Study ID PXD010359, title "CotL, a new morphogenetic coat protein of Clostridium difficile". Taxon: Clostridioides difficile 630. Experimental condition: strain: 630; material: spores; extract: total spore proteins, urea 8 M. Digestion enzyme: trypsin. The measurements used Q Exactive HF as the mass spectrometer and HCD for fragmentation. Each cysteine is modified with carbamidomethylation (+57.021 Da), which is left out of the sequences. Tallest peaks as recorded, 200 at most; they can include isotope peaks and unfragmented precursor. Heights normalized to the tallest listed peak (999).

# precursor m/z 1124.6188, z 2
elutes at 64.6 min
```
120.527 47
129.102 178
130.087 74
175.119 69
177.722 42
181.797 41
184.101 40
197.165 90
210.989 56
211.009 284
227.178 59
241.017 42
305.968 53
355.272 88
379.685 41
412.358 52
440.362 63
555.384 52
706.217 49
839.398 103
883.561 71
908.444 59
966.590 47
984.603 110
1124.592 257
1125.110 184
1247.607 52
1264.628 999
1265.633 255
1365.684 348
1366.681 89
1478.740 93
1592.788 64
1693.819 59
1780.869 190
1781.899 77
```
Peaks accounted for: y(1) +R (175.119), y(7) (839.398), y(11) (1264.628), y(12) +T (1365.684), y(13) +L (1478.740), y(14) +N (1592.788), y(15) +T (1693.819), y(16) +S (1780.869), b(3) +KII (355.272), b(5) +IS (555.384), b(8) +TNL (883.561), b(9) +T (984.603), y(11)-NH3 (1247.607), b(9)-H2O (966.590), y(11) isotope (1265.633), y(12) isotope (1366.681)
First choice: KIIISTNLTPSQIGNTYTQR, probability 90%
Calculated monoisotopic mass: 2247.2223 Da; Mass error: +0.3 ppm; Matched intensity: 60%; Cleavages seen: 9 of 19; Protein's organism: Clostridioides difficile; Measured neutral mass: 2247.223 Da